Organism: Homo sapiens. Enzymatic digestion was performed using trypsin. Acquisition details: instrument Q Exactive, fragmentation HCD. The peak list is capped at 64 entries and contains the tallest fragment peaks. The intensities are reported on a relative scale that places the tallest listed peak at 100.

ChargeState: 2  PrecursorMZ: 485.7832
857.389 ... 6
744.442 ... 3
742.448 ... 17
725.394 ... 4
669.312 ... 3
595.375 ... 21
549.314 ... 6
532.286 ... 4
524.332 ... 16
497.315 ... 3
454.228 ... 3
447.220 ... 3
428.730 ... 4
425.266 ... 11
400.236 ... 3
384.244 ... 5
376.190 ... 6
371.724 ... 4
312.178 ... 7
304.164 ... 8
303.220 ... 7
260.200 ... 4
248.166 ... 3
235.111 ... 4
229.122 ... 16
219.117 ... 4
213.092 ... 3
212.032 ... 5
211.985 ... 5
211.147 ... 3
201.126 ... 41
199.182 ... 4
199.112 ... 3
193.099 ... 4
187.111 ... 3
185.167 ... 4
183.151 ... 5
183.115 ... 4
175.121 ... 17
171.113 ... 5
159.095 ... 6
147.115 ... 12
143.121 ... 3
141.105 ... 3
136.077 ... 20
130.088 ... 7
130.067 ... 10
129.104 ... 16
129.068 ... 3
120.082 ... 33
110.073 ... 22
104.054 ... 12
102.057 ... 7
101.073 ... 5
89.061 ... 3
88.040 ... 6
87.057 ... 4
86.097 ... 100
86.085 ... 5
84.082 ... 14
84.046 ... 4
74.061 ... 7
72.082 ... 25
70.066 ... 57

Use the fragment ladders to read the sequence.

The neutral mass of the precursor (m/z 485.7832, 2+) is 969.552 Da.

Starting from water plus a proton (19.018), the y series reads from the C-terminus:
y1 175.121: +156.103 = R
y2 312.178: +137.057 = H
y3 425.266: +113.088 = L/I
y4 524.332: +99.066 = V
y5 595.375: +71.043 = A
y6 742.448: +147.073 = F
The last y ion falls 228.11 short of MH+, which corresponds to a gap that could be D + L/I, or E + V, or M + P

Take a proton (1.007) as the start and read the b series from the N-terminus:
b2 229.122: +228.115 = a gap that could be D + L/I, or E + V
b3 376.190: +147.068 = F
b4 447.220: +71.030 = A

Sequence with mass gaps: [228.115]FAVLHR. L = Leu or Ile.

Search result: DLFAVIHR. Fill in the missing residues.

Gap 228.115 -> DL (228.111)
Whole peptide: calculated 969.540 Da, measured 969.552.

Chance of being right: 0.99
Labelled peaks:
175.121	y_1
312.178	y_2
425.266	y_3
524.332	y_4
595.375	y_5
742.448	y_6
371.724	y_6²⁺
229.122	b_2
376.190	b_3
447.220	b_4
88.040	a_1
201.126	a_2
143.121	internal AV-CO
171.113	internal AV
219.117	internal FA
72.082	imm. V
86.097	imm. L/I
110.073	imm. H
120.082	imm. F